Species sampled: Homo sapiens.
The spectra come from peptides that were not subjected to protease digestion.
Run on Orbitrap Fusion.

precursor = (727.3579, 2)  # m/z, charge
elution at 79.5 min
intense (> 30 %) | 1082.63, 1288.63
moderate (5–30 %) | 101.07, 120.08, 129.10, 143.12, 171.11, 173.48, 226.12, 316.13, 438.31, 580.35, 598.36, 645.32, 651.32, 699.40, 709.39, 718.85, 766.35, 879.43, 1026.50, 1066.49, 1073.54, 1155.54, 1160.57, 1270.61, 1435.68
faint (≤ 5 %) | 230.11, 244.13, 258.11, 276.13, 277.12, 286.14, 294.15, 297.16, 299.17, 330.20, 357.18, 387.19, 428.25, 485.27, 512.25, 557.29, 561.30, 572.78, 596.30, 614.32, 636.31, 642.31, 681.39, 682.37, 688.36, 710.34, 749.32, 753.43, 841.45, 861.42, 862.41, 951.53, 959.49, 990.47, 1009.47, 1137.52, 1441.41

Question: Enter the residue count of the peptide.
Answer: Residue count: 12.

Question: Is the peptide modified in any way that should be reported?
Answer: No, none.

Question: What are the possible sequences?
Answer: GLQEFLDRNSQF
Certainty: very strong

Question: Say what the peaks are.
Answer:
  101.07 imm. Q
  120.08 imm. F
  143.12 a2
  171.11 b2
  230.11 int. QE-CO
  258.11 int. QE
  276.13 y2-H2O
  277.12 y2-NH3
  294.15 y2
  299.17 b3
  636.31 b11-NH3++
  642.31 y10++
  651.32 y5
  688.36 b6
  718.85 prec-NH3++
  749.32 y6-NH3
  766.35 y6
  861.42 y7-H2O
  862.41 y7-NH3
  879.43 y7
  959.49 b8
  1009.47 y8-NH3
  1026.50 y8
  1073.54 b9
  1155.54 y9
  1160.57 b10
  1270.61 b11-H2O
  1288.63 b11